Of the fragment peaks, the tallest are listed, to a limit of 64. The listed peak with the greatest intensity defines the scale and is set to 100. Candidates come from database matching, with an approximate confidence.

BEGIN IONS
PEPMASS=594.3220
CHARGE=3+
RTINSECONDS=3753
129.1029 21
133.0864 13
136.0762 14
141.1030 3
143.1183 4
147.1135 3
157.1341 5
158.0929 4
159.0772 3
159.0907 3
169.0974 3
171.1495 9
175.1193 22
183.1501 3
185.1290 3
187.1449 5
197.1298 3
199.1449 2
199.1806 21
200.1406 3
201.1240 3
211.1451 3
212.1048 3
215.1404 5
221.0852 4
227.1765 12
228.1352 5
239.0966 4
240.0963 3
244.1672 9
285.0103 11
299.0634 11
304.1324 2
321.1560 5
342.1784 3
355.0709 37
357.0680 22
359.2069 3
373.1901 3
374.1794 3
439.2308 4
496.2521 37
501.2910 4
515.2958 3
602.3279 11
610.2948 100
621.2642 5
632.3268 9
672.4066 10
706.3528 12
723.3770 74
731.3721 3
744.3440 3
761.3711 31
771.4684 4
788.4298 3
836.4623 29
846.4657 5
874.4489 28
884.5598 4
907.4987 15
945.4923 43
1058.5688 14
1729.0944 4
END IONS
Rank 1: KMQLMELAILNGTYR (prob. 0.99)
Modified residues: none
Chemical formula: C78H133N21O22S2
Calculated mass: 1779.9375 Da
Intensity explained: 67%
Bonds covered: 10 of 14
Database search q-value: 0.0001
From protein: KH domain-containing RNA-binding protein QKI (QKI, Q96PU8)
Taxon: Homo sapiens
Measured neutral mass: 1779.944 Da
Peak labels: 136.0762 [imm(Y)], 157.1341 [internal LA-CO], 158.0929 [y1-NH3], 159.0772 [internal GT], 175.1193 [y1], 185.1290 [internal LA], 199.1806 [internal IL-CO], 200.1406 [internal LN-CO], 227.1765 [internal IL], 228.1352 [internal LN], 321.1560 [y2-NH3], 373.1901 [internal MQL], 439.2308 [y3], 496.2521 [y4], 501.2910 [b4], 610.2948 [y5], 632.3268 [b5], 706.3528 [y6-NH3], 723.3770 [y6], 744.3440 [b6-NH3], 761.3711 [b6], 836.4623 [y7], 874.4489 [b7], 907.4987 [y8], 945.4923 [b8], 1058.5688 [b9]

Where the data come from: Taxonomy: Homo sapiens. Proteins were proteolysed with trypsin. Acquisition: HCD on Q Exactive.